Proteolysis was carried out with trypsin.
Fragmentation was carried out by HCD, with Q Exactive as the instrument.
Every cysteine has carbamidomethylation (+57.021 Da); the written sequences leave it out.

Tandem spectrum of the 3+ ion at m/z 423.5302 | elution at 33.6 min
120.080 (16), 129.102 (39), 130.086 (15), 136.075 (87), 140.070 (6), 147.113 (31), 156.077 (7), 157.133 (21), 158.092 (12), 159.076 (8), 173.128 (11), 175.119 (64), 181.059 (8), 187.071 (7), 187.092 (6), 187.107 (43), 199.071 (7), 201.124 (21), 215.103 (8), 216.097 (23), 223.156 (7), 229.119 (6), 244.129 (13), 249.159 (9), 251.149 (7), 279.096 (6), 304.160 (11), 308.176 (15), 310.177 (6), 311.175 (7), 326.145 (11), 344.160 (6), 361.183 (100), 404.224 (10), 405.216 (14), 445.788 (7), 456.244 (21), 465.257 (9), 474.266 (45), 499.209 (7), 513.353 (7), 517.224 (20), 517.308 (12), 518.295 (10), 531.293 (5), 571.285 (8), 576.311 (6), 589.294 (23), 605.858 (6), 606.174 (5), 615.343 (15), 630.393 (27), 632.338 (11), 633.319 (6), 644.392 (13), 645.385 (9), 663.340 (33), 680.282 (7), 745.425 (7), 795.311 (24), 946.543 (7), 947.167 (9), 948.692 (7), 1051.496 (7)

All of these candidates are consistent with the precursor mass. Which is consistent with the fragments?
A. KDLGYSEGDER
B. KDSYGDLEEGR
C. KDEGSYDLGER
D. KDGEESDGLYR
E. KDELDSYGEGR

C, that is, KDEGSYDLGER.

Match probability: 0.99
Matched peaks: [(136.075, "Imm-Y"), (158.092, "y1-17"), (159.076, "internal-EG-28"), (175.119, "y1"), (187.071, "internal-EG"), (187.092, "b3^2"), (201.124, "internal-DL-28"), (229.119, "internal-DL"), (244.129, "b2"), (279.096, "internal-YD"), (304.160, "y2"), (344.160, "y3-17"), (361.183, "y3"), (474.266, "y4"), (499.209, "b5-18"), (517.224, "b5"), (571.285, "y5-18"), (589.294, "y5"), (680.282, "b6"), (795.311, "b7")]